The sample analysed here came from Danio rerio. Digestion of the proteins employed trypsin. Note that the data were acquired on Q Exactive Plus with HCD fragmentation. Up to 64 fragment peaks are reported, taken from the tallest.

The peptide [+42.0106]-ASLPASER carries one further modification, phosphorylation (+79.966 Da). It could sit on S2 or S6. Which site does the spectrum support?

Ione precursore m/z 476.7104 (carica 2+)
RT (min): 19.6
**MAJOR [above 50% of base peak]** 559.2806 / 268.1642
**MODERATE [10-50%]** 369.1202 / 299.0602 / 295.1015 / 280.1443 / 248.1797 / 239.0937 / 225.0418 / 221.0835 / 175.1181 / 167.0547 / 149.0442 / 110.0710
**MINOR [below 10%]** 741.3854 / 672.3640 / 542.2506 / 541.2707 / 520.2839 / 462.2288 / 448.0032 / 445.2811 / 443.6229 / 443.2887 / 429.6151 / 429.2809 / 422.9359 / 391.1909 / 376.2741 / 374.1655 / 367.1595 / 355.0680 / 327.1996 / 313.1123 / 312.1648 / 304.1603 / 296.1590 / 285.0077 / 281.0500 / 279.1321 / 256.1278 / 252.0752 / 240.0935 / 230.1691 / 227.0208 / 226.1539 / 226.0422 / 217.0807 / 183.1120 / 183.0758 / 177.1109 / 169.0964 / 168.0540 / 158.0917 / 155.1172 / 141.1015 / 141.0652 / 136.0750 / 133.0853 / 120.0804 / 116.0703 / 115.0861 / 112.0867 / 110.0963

The site of modification is S2; the peptide is [+42.0106]-AS[+79.9663]LPASER. Agreement with y5(2+) at 280.1443, y4 at 462.2288 and y5 at 559.2806 is found for S2 but not for S6.

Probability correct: 0.99
Ions assigned:
Imm-R-17 112.0867
y1-17 158.0917
y1 175.1181
b2-98 183.0758
internal-PAS 256.1278
y5(2+) 280.1443
b2 281.0500
b3-98 296.1590
y2 304.1603
y3-17 374.1655
y3 391.1909
y4 462.2288
y5-18 541.2707
y5-17 542.2506
y5 559.2806
y6 672.3640
y7-98 741.3854